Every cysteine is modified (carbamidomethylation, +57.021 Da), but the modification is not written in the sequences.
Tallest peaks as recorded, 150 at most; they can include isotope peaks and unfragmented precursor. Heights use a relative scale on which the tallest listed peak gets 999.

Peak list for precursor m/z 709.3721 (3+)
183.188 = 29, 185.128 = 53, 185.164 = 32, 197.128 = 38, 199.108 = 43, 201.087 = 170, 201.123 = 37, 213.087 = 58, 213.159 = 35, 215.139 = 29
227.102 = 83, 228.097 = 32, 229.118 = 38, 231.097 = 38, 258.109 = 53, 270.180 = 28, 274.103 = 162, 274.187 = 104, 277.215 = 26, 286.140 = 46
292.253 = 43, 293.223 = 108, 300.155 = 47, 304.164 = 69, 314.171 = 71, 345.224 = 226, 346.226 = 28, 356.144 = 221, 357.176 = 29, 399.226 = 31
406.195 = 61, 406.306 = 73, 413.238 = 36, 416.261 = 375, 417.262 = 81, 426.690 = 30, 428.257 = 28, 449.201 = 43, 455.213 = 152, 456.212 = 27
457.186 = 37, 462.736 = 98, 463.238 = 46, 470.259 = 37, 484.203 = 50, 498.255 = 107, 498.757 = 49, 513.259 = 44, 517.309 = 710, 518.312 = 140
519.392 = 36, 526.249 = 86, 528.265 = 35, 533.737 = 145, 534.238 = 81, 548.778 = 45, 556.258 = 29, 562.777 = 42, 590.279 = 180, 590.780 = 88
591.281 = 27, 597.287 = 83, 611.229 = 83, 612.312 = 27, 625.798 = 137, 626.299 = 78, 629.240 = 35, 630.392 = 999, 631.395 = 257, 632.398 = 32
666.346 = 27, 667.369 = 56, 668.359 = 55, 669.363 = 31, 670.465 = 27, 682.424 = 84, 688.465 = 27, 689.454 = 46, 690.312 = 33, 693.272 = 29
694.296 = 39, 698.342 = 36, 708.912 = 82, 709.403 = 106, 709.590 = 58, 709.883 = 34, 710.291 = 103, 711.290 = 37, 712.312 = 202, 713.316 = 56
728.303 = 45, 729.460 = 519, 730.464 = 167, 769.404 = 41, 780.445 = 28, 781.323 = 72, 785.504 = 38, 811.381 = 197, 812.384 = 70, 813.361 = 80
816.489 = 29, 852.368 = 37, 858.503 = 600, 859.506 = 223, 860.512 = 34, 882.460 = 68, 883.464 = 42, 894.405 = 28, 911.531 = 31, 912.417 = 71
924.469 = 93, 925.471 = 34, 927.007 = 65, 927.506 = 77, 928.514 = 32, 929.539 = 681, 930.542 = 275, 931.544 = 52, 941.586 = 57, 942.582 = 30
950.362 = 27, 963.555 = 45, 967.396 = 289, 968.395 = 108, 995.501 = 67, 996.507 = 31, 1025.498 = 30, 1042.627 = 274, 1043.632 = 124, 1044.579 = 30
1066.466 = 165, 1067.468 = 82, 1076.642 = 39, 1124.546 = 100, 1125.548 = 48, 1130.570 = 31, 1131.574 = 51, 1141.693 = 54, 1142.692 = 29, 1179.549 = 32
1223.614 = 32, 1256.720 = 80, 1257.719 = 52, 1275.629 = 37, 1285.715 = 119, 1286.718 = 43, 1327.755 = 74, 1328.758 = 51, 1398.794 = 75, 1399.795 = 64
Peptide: (carb)-ETPEEVAADVLAEVITAAVR (0.99)
Mods: carbamylation on the N-terminus | Theoretical neutral mass: 2125.0903 Da | Mass error: +2.0 ppm | Intensity explained: 64% | Bonds covered: 15 of 19 | Species: Homo sapiens | Neutral mass: 2125.094 Da
Annotation: int. LA (185.128), int. VL-CO (185.164), int. IT-H2O (197.128), int. TP (199.108), int. AE (201.087), int. EV-CO (201.123), int. VL (213.159), int. IT (215.139), int. PE (227.102), int. EV (229.118), int. AAD (258.109), b2 (274.103), y2 (274.187), int. ADV (286.140), int. EVA (300.155), int. LAE (314.171), y3 (345.224), y3 13C (346.226), int. PEE (356.144), int. VAAD (357.176), int. ADVL (399.226), int. VLAE (413.238), y4 (416.261), y4 13C (417.262), int. PEEV (455.213), y5 (517.309), y5 13C (518.312), int. PEEVA (526.249), int. PEEVAA (597.287), b5-H2O (611.229), b5 (629.240), y6 (630.392), y6 13C (631.395), y6 13C2 (632.398), b6 (728.303), y7 (729.460), y7 13C (730.464), b8-H2O (852.368), y8 (858.503), y8 13C (859.506), y8 13C2 (860.512), y9-H2O (911.531), y18²⁺ (927.007), y18²⁺ 13C (927.506), y9 (929.539), y9 13C (930.542), y9 13C2 (931.544), b9-H2O (967.396), b9-H2O 13C (968.395), y10 (1042.627), y10 13C (1043.632), b10-H2O (1066.466), b10-H2O 13C (1067.468), y11 (1141.693), y11 13C (1142.692), b11-H2O (1179.549), y12 (1256.720), y12 13C (1257.719), y13 (1327.755), y13 13C (1328.758), y14 (1398.794), y14 13C (1399.795)

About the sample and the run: Material from Homo sapiens was analysed. The study examines how HER2-positive BT-474 breast cancer cells respond to the kinase inhibitor lapatinib and how kinome reprogramming and signalling rewiring arise in an established lapatinib-resistant cell line model. Proteome, kinome and phosphoproteome were profiled by mass spectrometry in three biological replicates. Experimental condition: strain: BT-474; material: cultured breast cancer cells; extract: full proteome, hydrophilic strong anion exchange fractionation; fraction: 18. Proteolysis was carried out with trypsin. The technique used to fragment the peptides was HCD.